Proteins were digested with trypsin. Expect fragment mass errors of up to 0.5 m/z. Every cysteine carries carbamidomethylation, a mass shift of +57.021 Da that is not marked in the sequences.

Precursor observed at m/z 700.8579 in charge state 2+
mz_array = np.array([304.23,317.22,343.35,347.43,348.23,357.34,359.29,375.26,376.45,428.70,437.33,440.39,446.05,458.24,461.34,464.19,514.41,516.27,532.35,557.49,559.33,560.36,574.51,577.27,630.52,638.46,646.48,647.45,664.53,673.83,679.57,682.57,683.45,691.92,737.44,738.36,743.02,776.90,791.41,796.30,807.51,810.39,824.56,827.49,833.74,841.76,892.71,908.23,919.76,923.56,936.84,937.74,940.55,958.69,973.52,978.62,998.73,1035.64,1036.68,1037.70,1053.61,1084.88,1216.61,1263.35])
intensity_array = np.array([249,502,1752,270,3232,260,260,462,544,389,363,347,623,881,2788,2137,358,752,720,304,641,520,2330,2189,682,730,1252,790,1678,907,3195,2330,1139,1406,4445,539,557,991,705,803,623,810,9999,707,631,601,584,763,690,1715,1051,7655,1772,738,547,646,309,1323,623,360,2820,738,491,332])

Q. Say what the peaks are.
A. b_3+ 317.22; y_2+ 348.23; y_3+ 461.34; b_4+ 464.19; y_4-NH3+ 557.49; b_5-H2O+ 559.33; y_4+ 574.51; b_5+ 577.27; b_6-H2O+ 646.48; b_6+ 664.53; p-H2O++ 691.92; y_5+ 737.44; y_5+ M+1 738.36; y_6-NH3+ 807.51; b_7-NH3+ 810.39; y_6+ 824.56; b_7+ 827.49; y_7-H2O+ 919.76; b_8-NH3+ 923.56; y_7+ 937.74; b_8+ 940.55; b_9-H2O+ 1035.64; b_9+ 1053.61; y_8+ 1084.88; b_10+ 1216.61

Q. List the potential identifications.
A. DSNFLSYLIYR[+10.0083] (0.99)